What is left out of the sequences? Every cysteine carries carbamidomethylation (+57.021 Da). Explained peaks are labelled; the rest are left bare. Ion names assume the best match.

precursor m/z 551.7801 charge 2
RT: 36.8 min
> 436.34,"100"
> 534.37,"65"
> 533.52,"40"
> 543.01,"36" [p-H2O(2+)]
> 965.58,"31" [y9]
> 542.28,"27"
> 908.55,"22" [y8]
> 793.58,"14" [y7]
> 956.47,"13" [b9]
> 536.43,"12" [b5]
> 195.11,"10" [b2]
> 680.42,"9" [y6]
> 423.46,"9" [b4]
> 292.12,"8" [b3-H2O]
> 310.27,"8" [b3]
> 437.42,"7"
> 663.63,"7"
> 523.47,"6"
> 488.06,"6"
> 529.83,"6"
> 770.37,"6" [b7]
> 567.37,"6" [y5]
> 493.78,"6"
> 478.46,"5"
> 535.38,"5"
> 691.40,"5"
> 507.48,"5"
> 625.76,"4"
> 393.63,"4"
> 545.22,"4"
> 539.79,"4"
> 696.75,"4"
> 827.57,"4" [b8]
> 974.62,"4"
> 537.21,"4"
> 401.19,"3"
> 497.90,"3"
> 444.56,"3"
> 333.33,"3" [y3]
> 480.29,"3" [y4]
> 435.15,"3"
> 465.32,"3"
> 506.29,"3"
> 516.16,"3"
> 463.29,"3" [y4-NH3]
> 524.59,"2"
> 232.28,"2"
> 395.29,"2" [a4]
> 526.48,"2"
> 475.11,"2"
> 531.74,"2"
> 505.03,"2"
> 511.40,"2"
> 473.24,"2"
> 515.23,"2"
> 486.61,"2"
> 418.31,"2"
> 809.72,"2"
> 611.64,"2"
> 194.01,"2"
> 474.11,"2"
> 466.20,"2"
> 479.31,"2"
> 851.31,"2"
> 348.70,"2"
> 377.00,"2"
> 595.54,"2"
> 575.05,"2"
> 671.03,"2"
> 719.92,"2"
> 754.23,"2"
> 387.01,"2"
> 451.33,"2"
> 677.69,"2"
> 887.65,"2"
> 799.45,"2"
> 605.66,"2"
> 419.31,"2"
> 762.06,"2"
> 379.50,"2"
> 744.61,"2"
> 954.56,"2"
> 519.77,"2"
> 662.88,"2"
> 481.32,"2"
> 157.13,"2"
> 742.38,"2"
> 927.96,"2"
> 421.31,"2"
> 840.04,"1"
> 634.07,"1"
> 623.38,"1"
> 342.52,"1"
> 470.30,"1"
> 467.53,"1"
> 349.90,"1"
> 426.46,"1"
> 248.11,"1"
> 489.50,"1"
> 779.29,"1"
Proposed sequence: HGDIISFGEK, firm, 99%
Modified residues: none
Elemental formula: C49H75N13O16
Monoisotopic mass: 1101.5455 Da
Precursor error: +0.2 ppm
Cleavages seen: 9 of 9

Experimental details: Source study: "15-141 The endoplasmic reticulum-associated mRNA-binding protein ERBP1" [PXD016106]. organism=Trypanosoma brucei. Sample conditions: material: bloodstream-form cells, affinity-purified protein complexes; extract: tandem affinity purification eluate. Enzyme: trypsin. The peptide ions were fragmented by CID; the mass spectrometer was LTQ Orbitrap. Low-resolution MS/MS; allow 0.5 m/z on fragment masses.